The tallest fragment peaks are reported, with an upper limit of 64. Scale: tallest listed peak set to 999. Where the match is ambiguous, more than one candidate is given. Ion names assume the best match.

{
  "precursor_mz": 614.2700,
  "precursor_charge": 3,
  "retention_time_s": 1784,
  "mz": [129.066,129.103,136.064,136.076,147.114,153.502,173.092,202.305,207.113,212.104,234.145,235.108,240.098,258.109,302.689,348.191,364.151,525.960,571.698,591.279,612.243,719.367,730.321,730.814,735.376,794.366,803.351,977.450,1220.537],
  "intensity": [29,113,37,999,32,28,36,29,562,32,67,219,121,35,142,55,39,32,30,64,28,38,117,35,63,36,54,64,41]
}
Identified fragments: 147.114 = y1 +K, 234.145 = y2 +S, 348.191 = y3 +N, 591.279 = y5 +NE, 719.367 = y6 +K, 977.450 = y8 +EE, 1220.537 = y10 +NE, 803.351 = y13 2+ +EQQ, 235.108 = b2 +YA, 364.151 = b3 +E, 129.103 = y1-H2O, 730.321 = y12-NH3 2+, 207.113 = a2, 240.098 = internal EQ-H2O, 258.109 = internal EQ, 136.076 = imm(Y)
Peptide: YAEQQNEEEKNENSK with an M+1 precursor
Match confidence: fairly high
Modifications: none | Chemical formula: C74H114N22O33 | Theoretical neutral mass: 1838.7919 Da | Bond coverage: 9 of 14 | Organism: Homo sapiens

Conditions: Sample organism: Homo sapiens. Conditions of this sample: strain: OVISE; material: cultured cells; genotype: ARID1A mutant with tet-inducible wild-type ARID1A; treatment: doxycycline (ARID1A induction); dose: 1 µg/ml; time: 96 h; medium: RPMI 1640 with 10% fetal calf serum. The peptides result from digestion with trypsin. Fragmented using HCD.